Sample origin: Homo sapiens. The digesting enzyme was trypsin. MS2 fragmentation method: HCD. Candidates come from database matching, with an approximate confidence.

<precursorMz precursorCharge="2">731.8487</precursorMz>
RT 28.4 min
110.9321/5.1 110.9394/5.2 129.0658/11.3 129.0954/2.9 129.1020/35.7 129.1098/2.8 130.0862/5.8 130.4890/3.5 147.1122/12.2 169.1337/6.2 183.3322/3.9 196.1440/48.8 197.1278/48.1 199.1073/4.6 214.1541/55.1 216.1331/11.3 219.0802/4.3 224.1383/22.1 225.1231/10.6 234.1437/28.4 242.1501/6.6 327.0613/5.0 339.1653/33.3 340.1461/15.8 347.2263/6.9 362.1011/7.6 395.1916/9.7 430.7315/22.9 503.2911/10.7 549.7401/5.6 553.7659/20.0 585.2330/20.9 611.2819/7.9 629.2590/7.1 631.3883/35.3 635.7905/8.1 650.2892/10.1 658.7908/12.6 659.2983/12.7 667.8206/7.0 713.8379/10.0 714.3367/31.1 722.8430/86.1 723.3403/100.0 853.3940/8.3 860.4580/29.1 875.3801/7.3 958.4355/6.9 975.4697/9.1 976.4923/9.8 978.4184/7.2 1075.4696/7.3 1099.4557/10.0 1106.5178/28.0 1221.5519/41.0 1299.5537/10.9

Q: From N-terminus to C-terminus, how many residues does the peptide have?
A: The peptide is 12 residues long.

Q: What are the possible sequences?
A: QIDMDNDRQLSK
Reliability: 0.99

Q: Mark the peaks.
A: 129.1020 -> y1-H2O, 130.0862 -> y1-NH3, 147.1122 -> y1, 214.1541 -> a2, 216.1331 -> y2-H2O, 224.1383 -> b2-H2O, 225.1231 -> b2-NH3, 234.1437 -> y2, 242.1501 -> b2, 339.1653 -> b3-H2O, 340.1461 -> b3-NH3, 347.2263 -> y3, 362.1011 -> int. DMD, 430.7315 -> y7^2+, 549.7401 -> b9-H2O^2+, 553.7659 -> y9^2+, 585.2330 -> b5-H2O, 611.2819 -> y10^2+, 631.3883 -> y5, 650.2892 -> b11-NH3^2+, 658.7908 -> b11^2+, 659.2983 -> y11-NH3^2+, 667.8206 -> y11^2+, 722.8430 -> precursor-H2O^2+, 723.3403 -> precursor-NH3^2+, 860.4580 -> y7, 975.4697 -> y8, 1099.4557 -> b9-NH3, 1106.5178 -> y9, 1221.5519 -> y10, 1299.5537 -> b11-NH3

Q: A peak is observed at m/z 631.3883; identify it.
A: The m/z 631.3883 peak is y5, meaning the last 5 residues (RQLSK), charge 1+.

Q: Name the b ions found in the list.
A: b2 and b11.

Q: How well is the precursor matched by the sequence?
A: Expected m/z 731.8514; deviation -3.7 ppm.